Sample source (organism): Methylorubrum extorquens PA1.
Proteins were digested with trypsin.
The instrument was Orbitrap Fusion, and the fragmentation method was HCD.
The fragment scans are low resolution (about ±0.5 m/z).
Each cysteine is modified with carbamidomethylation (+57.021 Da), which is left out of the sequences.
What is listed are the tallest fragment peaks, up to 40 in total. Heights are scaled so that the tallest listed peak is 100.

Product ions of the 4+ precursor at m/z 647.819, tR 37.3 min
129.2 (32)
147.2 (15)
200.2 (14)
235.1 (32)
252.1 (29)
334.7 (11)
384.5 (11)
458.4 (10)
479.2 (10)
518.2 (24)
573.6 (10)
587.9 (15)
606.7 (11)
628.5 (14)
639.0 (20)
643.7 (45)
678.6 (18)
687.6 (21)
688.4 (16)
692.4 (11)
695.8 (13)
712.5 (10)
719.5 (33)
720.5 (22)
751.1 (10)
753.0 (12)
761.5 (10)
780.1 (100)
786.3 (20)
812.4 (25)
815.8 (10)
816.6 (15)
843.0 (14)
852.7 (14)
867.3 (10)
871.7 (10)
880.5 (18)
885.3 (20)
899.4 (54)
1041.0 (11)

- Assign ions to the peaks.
  129.2 = y1-H2O+, 147.2 = y1+, 235.1 = b2-NH3+, 252.1 = b2+, 518.2 = y14+++, 587.9 = b10++, 687.6 = y6+ or b12-NH3++, 695.8 = b12++, 780.1 = y21+++, 812.4 = y15++, 816.6 = b14++, 843.0 = b15-H2O++, 867.3 = b7+, 1041.0 = y19++

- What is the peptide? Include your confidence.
  NHPCCVVVAHESQIAAKPEWAGK
Confidence: 99%

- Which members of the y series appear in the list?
  y1, y14, y15, y19 and y21.

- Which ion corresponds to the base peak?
  That's y21+++ at m/z 780.1, in other words the last 21 residues (PCCVVVAHESQIAAKPEWAGK), charge 3+.

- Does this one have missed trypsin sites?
  No site was missed.